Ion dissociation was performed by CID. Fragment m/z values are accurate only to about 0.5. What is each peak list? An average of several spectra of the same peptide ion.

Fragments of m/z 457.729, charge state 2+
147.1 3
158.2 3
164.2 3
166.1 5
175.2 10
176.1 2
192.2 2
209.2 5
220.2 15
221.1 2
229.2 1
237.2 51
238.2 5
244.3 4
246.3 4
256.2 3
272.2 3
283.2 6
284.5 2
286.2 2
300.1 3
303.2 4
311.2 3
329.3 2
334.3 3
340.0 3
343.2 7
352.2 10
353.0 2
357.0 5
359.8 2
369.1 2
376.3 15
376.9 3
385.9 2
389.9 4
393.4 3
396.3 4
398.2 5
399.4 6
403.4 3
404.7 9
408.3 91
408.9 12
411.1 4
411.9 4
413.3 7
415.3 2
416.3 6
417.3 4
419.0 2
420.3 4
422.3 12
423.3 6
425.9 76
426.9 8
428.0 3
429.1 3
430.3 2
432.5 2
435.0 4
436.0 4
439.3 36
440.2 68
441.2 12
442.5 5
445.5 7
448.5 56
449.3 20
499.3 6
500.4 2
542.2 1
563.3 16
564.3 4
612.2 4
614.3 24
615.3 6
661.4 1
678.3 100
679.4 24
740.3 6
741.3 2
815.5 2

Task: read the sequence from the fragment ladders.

Converting the precursor at m/z 457.729 (2+) to neutral mass gives 913.443 Da.

y ions read from the C-terminal end; the starting point is water plus a proton (19.018):
y1 175.2: +156.2 = R
y2 303.2: +128.0 = K/Q
y3 416.3: +113.1 = L/I
y4 563.3: +147.0 = tentatively F, or M(+15.99)
y5 678.3: +115.0 = D
Gap between the last y ion and the whole peptide (MH+): 236.2 = a gap that fits H + V (order open)

Reading from the N-terminal end, the b series starts at a proton (1.007):
b2 237.2: +236.2 = a gap that fits H + V (order open)
b3 352.2: +115.0 = D
b4 499.3: +147.1 = tentatively F, or M(+15.99)
b6 740.3: +241.0 = a gap that fits K/Q + L/I (order open)
Mass difference, last b ion to MH+ minus H2O: 156.1 = R

Result: <236.2>D<147.1>L(K/Q)R, incomplete where a mass is shown. L stands for leucine or isoleucine, which have the same mass.

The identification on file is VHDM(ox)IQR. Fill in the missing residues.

236.2 Da is VH, whose residues add up to 236.127.
147.1 Da is M(ox), whose residues add up to 147.035.
Its calculated mass is 913.444 Da, and the precursor gives 913.443.

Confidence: 0.99
Matched peaks: 175.2 y1+, 209.2 a2+, 220.2 b2-NH3+, 237.2 b2+, 303.2 y2+, 352.2 b3+, 408.3 y6++, 416.3 y3+, 448.5 precursor-H2O++, 499.3 b4+, 500.4 b4+ isotope, 563.3 y4+, 564.3 y4+ isotope, 678.3 y5+, 679.4 y5+ isotope, 740.3 b6+, 741.3 b6+ isotope